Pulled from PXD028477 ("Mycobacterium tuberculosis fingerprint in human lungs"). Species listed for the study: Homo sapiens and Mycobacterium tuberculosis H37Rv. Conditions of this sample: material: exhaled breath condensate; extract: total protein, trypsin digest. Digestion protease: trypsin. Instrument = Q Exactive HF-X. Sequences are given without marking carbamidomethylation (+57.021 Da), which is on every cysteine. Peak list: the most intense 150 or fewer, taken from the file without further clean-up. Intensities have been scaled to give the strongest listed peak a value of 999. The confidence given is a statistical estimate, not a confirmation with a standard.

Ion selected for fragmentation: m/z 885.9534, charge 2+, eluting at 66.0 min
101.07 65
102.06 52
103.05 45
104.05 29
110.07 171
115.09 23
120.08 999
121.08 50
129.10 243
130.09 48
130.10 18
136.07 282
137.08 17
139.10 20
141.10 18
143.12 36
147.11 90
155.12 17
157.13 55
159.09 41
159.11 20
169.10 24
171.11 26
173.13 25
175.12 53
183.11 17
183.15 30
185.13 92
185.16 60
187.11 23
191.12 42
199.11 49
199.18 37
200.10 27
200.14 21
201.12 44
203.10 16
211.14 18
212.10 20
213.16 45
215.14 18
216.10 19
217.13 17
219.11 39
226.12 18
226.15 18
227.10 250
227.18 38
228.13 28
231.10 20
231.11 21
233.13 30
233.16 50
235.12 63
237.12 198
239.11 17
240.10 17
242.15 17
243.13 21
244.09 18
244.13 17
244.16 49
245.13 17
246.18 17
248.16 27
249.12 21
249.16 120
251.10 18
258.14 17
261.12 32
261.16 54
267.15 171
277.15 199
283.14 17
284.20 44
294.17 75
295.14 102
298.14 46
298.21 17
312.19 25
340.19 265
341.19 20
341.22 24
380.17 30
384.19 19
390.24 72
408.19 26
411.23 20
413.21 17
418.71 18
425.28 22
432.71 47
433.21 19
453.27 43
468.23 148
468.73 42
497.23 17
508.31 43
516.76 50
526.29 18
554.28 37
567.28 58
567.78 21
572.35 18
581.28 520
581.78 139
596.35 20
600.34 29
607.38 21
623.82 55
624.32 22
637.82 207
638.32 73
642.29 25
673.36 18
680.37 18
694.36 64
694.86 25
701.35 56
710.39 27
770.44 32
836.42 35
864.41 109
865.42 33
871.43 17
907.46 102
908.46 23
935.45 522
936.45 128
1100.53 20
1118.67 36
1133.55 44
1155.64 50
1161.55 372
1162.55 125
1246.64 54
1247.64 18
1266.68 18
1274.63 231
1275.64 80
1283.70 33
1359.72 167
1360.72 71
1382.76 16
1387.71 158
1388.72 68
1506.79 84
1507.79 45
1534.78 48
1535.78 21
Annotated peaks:
237.12  y(2)
384.19  y(3)
294.17  b(2)
554.28  b(4)
701.35  b(5)
864.41  b(6)
935.45  b(7)
468.23  b(7)²⁺
516.76  b(8)²⁺
1161.55  b(9)
581.28  b(9)²⁺
1274.63  b(10)
637.82  b(10)²⁺
1387.71  b(11)
694.36  b(11)²⁺
1534.78  b(12)
219.11  y(2)-H2O
673.36  a(5)
836.42  a(6)
907.46  a(7)
1133.55  a(9)
1246.64  a(10)
1359.72  a(11)
1506.79  a(12)
141.10  int. AP-CO
169.10  int. AP
199.11  int. PE-CO
199.18  int. LL-CO
215.14  int. EL-CO
227.10  int. PE
227.18  int. LL
233.13  int. PY-CO
233.16  int. LF-CO
235.12  int. HP
243.13  int. EL
261.12  int. PY
261.16  int. LF
267.15  int. FF-CO
295.14  int. FF
298.14  int. APE
340.19  int. PEL
408.19  int. PYF
411.23  int. APEL
453.27  int. PELL
600.34  int. PELLF
642.29  int. PYFYA
102.06  imm. E
110.07  imm. H
120.08  imm. F
136.07  imm. Y
121.08  imm. F M+1
137.08  imm. Y M+1
341.19  int. PEL M+1
468.73  b(7)²⁺ M+1
581.78  b(9)²⁺ M+1
638.32  b(10)²⁺ M+1
694.86  b(11)²⁺ M+1
865.42  b(6) M+1
908.46  a(7) M+1
936.45  b(7) M+1
1162.55  b(9) M+1
1247.64  a(10) M+1
1275.64  b(10) M+1
1360.72  a(11) M+1
1388.72  b(11) M+1
1507.79  a(12) M+1
1535.78  b(12) M+1
Sequence: RHPYFYAPELLFFA
ID confidence: 99%
PTMs: none; Calculated mass: 1769.8930 Da; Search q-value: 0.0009; Protein's organism: Homo sapiens; Termini: one end was not made by the enzyme; Stretches of unproven order: R1-H2, P3-Y4, F13-A14